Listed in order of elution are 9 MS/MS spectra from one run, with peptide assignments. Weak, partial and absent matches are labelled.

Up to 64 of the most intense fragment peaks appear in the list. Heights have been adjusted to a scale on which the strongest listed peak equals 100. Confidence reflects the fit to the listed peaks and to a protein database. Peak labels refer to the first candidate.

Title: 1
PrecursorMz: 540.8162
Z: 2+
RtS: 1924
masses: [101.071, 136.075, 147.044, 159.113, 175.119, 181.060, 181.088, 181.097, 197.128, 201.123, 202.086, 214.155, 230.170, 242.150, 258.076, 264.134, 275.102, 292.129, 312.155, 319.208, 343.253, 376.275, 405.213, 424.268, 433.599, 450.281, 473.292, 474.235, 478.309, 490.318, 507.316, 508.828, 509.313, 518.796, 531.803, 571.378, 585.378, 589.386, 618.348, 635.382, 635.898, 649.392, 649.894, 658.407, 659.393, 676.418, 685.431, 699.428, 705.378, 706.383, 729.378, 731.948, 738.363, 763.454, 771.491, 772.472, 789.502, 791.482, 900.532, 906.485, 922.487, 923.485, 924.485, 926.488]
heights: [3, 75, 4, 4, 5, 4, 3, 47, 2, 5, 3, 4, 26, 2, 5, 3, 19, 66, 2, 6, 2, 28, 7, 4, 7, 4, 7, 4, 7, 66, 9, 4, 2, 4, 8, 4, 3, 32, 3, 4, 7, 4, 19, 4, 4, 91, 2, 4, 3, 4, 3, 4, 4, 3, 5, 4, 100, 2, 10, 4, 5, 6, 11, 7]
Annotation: 101.071 -> imm Q, 136.075 -> imm Y, 201.123 -> int LS, 214.155 -> int QL-CO, 230.170 -> cleaved tag, 242.150 -> int QL, 264.134 -> a2, 275.102 -> b2-NH3, 292.129 -> b2, 376.275 -> y1, 405.213 -> b3, 450.281 -> y6-H2O++, 473.292 -> y2-NH3, 474.235 -> b4-H2O, 490.318 -> y2, 571.378 -> y3-H2O, 589.386 -> y3, 658.407 -> y4-H2O, 659.393 -> y4-NH3, 676.418 -> y4, 771.491 -> y5-H2O, 772.472 -> y5-NH3, 789.502 -> y5, 900.532 -> y6-NH3
Sequence: YQLSVNK[TMT6plex], confident
Mods: a TMT 6/10/11-plex tag on K7
Molecular formula: C46[13C]4H82N11[15N]O14
Order not shown by the fragments: Y1-Q2

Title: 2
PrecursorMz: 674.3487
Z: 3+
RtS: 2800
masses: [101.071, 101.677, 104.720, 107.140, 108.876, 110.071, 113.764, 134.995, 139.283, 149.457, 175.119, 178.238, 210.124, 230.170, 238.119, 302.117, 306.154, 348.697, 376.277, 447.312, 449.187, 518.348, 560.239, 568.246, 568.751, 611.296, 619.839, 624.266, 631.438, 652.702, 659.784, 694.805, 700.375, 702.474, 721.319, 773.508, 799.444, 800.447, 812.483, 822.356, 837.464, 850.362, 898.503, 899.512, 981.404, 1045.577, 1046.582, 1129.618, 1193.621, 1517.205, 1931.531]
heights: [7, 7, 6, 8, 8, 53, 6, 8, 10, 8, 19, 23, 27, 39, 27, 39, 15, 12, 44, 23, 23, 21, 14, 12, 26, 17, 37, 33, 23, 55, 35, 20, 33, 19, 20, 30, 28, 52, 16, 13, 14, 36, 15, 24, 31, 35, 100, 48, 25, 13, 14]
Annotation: 101.071 -> imm Q, 110.071 -> imm H, 230.170 -> cleaved tag, 376.277 -> y1, 447.312 -> y2, 518.348 -> y3, 631.438 -> y4, 694.805 -> b10++, 702.474 -> y5, 721.319 -> b4, 773.508 -> y6, 850.362 -> b5, 981.404 -> b6
Sequence: [TMT6plex]-AC[Carbamidomethyl]MEEMHQAAIAAK[TMT6plex] isolated at M+2, confident
Mods: a TMT 6/10/11-plex tag on the N-terminus, carbamidomethylation on C2 and a TMT 6/10/11-plex tag on K14
Molecular formula: C79[13C]8H145N21[15N]2O25S3
Order not shown by the fragments: A1-E4, H7-Q8

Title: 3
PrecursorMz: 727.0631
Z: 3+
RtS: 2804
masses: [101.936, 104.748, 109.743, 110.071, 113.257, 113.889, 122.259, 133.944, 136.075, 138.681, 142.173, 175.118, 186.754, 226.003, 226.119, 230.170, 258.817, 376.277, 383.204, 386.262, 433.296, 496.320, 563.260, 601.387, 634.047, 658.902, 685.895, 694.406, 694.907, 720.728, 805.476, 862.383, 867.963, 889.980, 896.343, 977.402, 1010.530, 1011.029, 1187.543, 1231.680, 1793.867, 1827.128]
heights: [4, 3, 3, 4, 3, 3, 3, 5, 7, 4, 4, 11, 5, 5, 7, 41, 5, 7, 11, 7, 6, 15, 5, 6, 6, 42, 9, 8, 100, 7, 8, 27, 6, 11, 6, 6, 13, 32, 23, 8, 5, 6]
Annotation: 175.118 -> y1, 230.170 -> cleaved tag, 383.204 -> y3-NH3, 386.262 -> b2, 496.320 -> b5++, 601.387 -> b7++, 658.902 -> b8++, 720.728 -> parent-H2O+++, 862.383 -> y7, 889.980 -> b12++, 977.402 -> y8, 1187.543 -> y10
Sequence: [TMT6plex]-GVFTK[TMT6plex]PIDSSC[Carbamidomethyl]QPQR isolated at M+1, fairly confident
Mods: a TMT 6/10/11-plex tag on the N-terminus, a TMT 6/10/11-plex tag on K5 and carbamidomethylation on C11
Molecular formula: C89[13C]8H158N24[15N]2O28S
Order not shown by the fragments: G1-V2, F3-K5, P6-I7, S9-Q12, P13-Q14

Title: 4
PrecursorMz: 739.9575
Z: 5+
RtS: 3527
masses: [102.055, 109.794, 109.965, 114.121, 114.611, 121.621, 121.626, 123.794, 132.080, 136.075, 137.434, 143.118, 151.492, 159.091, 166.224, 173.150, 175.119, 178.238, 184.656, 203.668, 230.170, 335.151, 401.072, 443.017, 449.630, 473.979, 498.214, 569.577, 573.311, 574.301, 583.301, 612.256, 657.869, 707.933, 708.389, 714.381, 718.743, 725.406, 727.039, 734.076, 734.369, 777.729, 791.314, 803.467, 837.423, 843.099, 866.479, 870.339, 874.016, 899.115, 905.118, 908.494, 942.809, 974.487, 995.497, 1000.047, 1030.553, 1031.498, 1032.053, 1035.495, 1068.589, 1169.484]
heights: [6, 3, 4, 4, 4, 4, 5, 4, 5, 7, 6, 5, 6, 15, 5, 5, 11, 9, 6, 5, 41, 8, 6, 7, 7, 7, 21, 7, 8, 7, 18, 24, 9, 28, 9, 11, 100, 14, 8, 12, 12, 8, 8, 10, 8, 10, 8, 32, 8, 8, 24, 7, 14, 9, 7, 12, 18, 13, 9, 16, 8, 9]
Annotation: 102.055 -> imm E, 136.075 -> imm Y, 159.091 -> imm W, 175.119 -> y1, 230.170 -> cleaved tag, 335.151 -> y2, 498.214 -> y3, 574.301 -> b8-H2O++, 583.301 -> b8++, 612.256 -> y4, 791.314 -> b7-NH3, 843.099 -> b18+++, 870.339 -> y6, 905.118 -> b20+++, 942.809 -> b21+++, 1035.495 -> y15++, 1169.484 -> y9
Sequence: WSDNAPHK[TMT6plex]PNYSPDK[TMT6plex]YPAEGLEENYC[Carbamidomethyl]R, fairly confident
Mods: a TMT 6/10/11-plex tag on K8, a TMT 6/10/11-plex tag on K15 and carbamidomethylation on C26
Molecular formula: C158[13C]8H241N41[15N]2O51S
Order not shown by the fragments: W1-K8, P9-S12, P13-A18, E19-G20

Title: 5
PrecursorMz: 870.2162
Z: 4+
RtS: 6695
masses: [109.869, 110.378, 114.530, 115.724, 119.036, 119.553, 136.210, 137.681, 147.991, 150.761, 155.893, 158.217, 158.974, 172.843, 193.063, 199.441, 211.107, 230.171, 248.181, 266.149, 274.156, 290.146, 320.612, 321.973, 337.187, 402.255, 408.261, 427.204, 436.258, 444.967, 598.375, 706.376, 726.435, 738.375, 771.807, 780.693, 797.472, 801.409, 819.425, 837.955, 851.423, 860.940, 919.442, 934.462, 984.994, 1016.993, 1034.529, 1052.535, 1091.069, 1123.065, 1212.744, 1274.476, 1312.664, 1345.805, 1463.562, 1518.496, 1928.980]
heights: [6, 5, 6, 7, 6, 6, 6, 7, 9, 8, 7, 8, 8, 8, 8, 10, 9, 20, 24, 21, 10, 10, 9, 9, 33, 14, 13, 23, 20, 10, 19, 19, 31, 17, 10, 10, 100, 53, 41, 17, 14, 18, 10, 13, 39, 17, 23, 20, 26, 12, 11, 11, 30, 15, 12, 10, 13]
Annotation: 230.171 -> cleaved tag, 266.149 -> int APP, 337.187 -> int APPA, 402.255 -> b2, 436.258 -> int PPAAV, 598.375 -> b4, 706.376 -> y14-CH4SO++, 726.435 -> b5, 738.375 -> y14++, 797.472 -> b6, 819.425 -> y16-CH4SO++, 851.423 -> y16++, 984.994 -> y19-CH4SO++, 1016.993 -> y19++, 1091.069 -> y21-CH4SO++, 1123.065 -> y21++, 1345.805 -> b12
Sequence: [TMT6plex]-TAPVQAPPAAVIVTETPEPAM[Oxidation]TSGVYRPPGAR isolated at M+1, tentative; else [TMT6plex]-TAPVQAPPAAVIVTETPEPAMTSGVYRPP[Oxidation]GAR isolated at M+1, doubtful

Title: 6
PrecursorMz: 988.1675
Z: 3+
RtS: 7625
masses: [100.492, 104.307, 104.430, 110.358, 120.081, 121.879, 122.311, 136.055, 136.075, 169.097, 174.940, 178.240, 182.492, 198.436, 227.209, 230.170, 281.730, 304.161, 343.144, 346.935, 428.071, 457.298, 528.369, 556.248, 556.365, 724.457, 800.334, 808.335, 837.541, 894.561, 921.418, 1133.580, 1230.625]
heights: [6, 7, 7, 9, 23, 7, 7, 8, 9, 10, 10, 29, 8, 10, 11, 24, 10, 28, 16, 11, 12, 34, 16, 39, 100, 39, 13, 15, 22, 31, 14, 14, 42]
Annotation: 120.081 -> imm F, 169.097 -> int PA, 230.170 -> cleaved tag, 304.161 -> y2, 343.144 -> int PMN, 457.298 -> b3, 528.369 -> a4, 556.248 -> y4, 556.365 -> b4, 724.457 -> b6, 808.335 -> y6, 837.541 -> b7, 894.561 -> b8, 921.418 -> y7, 1133.580 -> y9, 1230.625 -> y10
Sequence: [TMT6plex]-AVGVPALGFSPMNC[Carbamidomethyl]TPVLLHDHDER isolated at M+1, fairly confident
Mods: a TMT 6/10/11-plex tag on the N-terminus and carbamidomethylation on C14
Molecular formula: C127[13C]4H206N35[15N]O38S2
Order not shown by the fragments: A1-G3, P5-A6, F9-T15, V17-L18, H20-D21, H22-D23, E24-R25

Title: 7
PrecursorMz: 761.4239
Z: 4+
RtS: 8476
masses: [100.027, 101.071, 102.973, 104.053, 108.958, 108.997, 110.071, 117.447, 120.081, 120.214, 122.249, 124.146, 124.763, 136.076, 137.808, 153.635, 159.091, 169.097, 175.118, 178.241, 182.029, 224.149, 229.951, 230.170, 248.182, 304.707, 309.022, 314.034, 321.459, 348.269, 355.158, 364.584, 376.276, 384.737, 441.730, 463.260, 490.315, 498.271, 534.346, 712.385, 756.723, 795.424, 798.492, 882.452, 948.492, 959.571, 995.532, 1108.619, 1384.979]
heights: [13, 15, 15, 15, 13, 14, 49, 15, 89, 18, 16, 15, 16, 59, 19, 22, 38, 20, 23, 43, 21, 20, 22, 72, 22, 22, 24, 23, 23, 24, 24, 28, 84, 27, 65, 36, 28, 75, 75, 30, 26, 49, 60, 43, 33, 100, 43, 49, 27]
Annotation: 110.071 -> imm H, 136.076 -> imm Y, 230.170 -> cleaved tag, 376.276 -> y1, 441.730 -> b6++, 498.271 -> b7++, 534.346 -> y3, 712.385 -> b11++, 882.452 -> b6, 959.571 -> y8, 995.532 -> b7, 1108.619 -> b8
Sequence: [TMT6plex]-IHETGDIIISN[Deamidated]AYVDLVPASGISAK[TMT6plex], fairly confident
Mods: a TMT 6/10/11-plex tag on the N-terminus, deamidation on N11 and a TMT 6/10/11-plex tag on K25
Molecular formula: C131[13C]8H226N30[15N]2O43
Order not shown by the fragments: I1-D6, I9-N11, A12-V17, P18-I22, S23-A24

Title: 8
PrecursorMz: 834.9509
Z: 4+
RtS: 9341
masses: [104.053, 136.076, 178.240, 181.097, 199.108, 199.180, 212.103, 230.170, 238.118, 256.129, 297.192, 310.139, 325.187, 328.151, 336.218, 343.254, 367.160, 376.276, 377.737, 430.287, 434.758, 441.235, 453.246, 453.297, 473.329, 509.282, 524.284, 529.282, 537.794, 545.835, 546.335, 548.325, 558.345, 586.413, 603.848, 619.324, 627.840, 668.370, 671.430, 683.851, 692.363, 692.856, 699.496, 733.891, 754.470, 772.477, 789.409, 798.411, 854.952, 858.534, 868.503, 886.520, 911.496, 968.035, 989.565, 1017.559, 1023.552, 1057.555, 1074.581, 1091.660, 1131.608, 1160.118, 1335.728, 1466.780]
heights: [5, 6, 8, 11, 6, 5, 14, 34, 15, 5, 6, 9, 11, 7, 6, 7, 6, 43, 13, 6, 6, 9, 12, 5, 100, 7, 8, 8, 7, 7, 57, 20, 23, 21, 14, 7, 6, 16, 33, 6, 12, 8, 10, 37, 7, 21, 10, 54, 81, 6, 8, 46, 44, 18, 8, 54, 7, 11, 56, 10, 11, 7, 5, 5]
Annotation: 104.053 -> imm M, 181.097 -> int PT-H2O, 199.108 -> int PT, 230.170 -> cleaved tag, 238.118 -> int GPT-H2O, 256.129 -> int GPT, 310.139 -> int PTE-H2O, 328.151 -> int PTE, 343.254 -> b1, 376.276 -> y1, 430.287 -> b2, 441.235 -> int PTEL, 453.297 -> y4++, 546.335 -> y5++, 548.325 -> y3, 558.345 -> b3, 603.848 -> y6++, 668.370 -> y7++, 671.430 -> b4, 733.891 -> y8++, 754.470 -> b5-H2O, 772.477 -> b5, 789.409 -> y9-H2O++, 798.411 -> y9++, 854.952 -> y10++, 868.503 -> b6-H2O, 886.520 -> b6, 911.496 -> y11++, 968.035 -> y12++, 989.565 -> a7, 1017.559 -> b7, 1023.552 -> y13-H2O++, 1057.555 -> b8-NH3, 1074.581 -> b8, 1091.660 -> y5, 1131.608 -> y15++, 1160.118 -> y16++, 1335.728 -> y7, 1466.780 -> y8
Sequence: [TMT6plex]-ISQLTNMGPTELLIEMEDWK[TMT6plex]GDK[TMT6plex] isolated at M+1, confident
Mods: a TMT 6/10/11-plex tag on the N-terminus, a TMT 6/10/11-plex tag on K20 and a TMT 6/10/11-plex tag on K23
Molecular formula: C139[13C]12H246N31[15N]3O45S2
Order not shown by the fragments: P9-E11, G21-D22

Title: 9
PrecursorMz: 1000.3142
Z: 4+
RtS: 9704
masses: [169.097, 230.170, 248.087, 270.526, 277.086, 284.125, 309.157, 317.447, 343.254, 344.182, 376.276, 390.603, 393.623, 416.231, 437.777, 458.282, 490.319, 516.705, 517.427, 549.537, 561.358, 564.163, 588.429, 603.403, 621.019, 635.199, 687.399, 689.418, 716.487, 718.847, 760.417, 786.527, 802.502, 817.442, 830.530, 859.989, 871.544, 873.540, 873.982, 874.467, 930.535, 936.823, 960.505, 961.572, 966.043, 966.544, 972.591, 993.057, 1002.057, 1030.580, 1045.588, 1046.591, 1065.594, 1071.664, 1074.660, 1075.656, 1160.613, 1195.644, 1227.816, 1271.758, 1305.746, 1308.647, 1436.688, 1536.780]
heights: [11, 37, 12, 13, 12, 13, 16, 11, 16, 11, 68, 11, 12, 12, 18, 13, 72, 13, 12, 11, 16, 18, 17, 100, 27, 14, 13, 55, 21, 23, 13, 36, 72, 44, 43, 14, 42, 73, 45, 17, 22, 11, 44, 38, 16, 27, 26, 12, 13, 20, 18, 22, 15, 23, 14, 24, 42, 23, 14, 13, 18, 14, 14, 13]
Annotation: 230.170 -> cleaved tag, 284.125 -> int PAD, 343.254 -> b1, 376.276 -> y1, 588.429 -> y3, 760.417 -> b13++, 817.442 -> b14++, 871.544 -> y6, 873.982 -> b15++, 930.535 -> b16++, 966.043 -> b17++, 966.544 -> b17++ isotope, 972.591 -> y7, 993.057 -> b18-NH3++, 1065.594 -> b20++, 1071.664 -> y8
Sequence: [TMT6plex]-LLLADEN[Deamidated]GHVGGINLLAAGAMAGVPAASLVTPADVIK[TMT6plex], leaning

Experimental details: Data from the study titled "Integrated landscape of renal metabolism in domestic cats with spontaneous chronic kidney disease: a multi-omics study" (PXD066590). The biological source of the sample is Felis catus. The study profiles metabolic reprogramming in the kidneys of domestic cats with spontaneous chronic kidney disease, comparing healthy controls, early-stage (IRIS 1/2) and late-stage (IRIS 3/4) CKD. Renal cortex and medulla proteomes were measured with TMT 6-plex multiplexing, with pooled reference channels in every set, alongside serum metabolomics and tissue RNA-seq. Experimental condition: material: kidney medulla. Cleaved with trypsin. Instrument = Orbitrap Fusion Lumos.